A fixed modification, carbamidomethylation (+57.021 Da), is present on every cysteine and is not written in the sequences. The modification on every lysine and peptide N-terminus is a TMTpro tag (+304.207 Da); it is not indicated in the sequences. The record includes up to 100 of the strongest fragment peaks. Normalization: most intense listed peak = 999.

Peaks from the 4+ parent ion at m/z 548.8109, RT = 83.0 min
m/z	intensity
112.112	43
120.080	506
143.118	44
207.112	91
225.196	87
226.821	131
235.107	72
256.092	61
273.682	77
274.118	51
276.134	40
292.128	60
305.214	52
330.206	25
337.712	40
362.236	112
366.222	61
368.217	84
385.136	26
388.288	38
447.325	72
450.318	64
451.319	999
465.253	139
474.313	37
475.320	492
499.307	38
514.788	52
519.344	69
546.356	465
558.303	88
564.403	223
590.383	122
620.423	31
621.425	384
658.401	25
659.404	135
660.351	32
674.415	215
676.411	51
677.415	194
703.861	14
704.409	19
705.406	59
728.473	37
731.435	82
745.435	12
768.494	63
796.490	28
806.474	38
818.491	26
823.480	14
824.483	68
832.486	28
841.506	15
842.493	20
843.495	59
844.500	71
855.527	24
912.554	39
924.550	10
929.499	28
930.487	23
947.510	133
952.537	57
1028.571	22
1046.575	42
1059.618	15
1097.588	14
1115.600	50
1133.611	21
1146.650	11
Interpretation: GLAQGTDVSFGSFGLK (99%)
Modified residues: only the fixed ones
Calculated mass: 2191.2134 Da
Precursor mass error: +0.5 ppm
Matched intensity: 65%
Bond coverage: 15 of 15
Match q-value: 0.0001
Order not shown by the fragments: none
Fragment assignments:
y1	451.319
y2	564.403
y3	621.425
y4	768.494
y5	855.527
y6	912.554
y7	1059.618
y8	1146.650
b1	362.236
b2	475.320
b3	546.356
b4	674.415
b5	731.435
b6	832.486
b7	947.510
b8	1046.575
b9	1133.611
b7-H2O	929.499
b7-NH3	930.487
b8-H2O	1028.571
b9-H2O	1115.600
a2	447.325
internal SF-CO	207.112
internal SF	235.107
internal SFG-H2O	274.118
internal SFG	292.128
Imm-F	120.080
intact tag	305.214

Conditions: Protein digestion was performed with trypsin. Instrument for these spectra: Orbitrap Fusion Lumos.